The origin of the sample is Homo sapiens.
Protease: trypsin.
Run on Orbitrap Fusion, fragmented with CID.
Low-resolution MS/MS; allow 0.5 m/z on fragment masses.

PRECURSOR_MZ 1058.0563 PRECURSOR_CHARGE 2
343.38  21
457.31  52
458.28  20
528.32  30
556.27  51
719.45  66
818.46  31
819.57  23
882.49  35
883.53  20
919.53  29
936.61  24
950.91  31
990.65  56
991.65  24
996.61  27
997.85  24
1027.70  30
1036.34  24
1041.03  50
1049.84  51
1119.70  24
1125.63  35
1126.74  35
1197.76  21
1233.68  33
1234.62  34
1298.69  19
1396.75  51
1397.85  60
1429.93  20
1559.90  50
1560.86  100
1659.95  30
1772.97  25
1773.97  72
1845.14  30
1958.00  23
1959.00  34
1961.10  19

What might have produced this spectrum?
[TMT6plex]-INVYYNEATGGK[Acetyl]YVPR
Probability: 99%

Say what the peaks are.
343.38 = b1, 457.31 = b2, 458.28 = b2 isotope, 528.32 = a3, 556.27 = b3, 719.45 = b4, 818.46 = y7, 882.49 = b5, 883.53 = b5 isotope, 919.53 = y8, 990.65 = y9, 991.65 = y9 isotope, 996.61 = b6, 1119.70 = y10, 1125.63 = b7, 1233.68 = y11, 1396.75 = y12, 1559.90 = y13, 1772.97 = y15

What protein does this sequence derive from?
Tubulin beta-4B chain (TUBB4B, P68371), residues 47 to 62.

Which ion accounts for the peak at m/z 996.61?
The identity of the m/z 996.61 peak is b6: the first 6 residues (INVYYN), charge 1+.

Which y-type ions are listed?
y7, y8, y9, y10, y11, y12, y13 and y15.

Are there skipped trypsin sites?
Count: 0.